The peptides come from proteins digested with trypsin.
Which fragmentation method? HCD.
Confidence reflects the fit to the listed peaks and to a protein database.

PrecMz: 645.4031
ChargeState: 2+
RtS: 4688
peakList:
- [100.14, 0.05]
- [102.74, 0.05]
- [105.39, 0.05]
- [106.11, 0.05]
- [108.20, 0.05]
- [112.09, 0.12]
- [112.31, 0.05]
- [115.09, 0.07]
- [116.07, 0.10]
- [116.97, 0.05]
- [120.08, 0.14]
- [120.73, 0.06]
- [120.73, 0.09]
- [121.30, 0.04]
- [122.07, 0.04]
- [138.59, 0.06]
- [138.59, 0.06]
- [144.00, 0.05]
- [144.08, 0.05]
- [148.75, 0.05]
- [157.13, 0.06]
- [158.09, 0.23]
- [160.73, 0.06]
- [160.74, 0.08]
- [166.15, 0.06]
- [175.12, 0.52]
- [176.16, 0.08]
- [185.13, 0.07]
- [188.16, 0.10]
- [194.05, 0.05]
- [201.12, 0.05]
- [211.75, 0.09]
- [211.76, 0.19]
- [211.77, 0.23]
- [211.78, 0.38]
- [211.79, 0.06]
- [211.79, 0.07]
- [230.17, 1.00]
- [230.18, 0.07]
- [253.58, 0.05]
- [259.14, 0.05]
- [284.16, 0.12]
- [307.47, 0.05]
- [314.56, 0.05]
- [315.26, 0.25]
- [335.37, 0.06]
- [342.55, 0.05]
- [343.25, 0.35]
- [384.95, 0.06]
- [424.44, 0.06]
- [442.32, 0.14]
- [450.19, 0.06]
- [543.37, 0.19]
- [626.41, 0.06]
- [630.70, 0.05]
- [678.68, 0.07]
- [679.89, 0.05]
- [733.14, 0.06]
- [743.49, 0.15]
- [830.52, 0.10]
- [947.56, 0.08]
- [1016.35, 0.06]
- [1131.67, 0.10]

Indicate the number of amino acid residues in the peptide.
Its length is 10 residues.

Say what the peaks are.
175.12: y1, 947.56: y9, 343.25: b1, 442.32: b2, 543.37: b3, 743.49: b5, 830.52: b6, 158.09: y1-NH3, 259.14: y2-NH3, 626.41: b4-H2O, 315.26: a1, 112.09: Imm-R-NH3, 230.17: tag ion

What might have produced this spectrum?
[TMT6plex]-LVTTVSALTR
Conf.: confident

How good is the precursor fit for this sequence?
The calculated m/z comes out at 645.4031, for an error of -0.1 ppm.

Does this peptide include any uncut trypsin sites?
No site was missed.

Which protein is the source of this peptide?
Nibrin (nbs, Q9VT40), residues 110 to 119.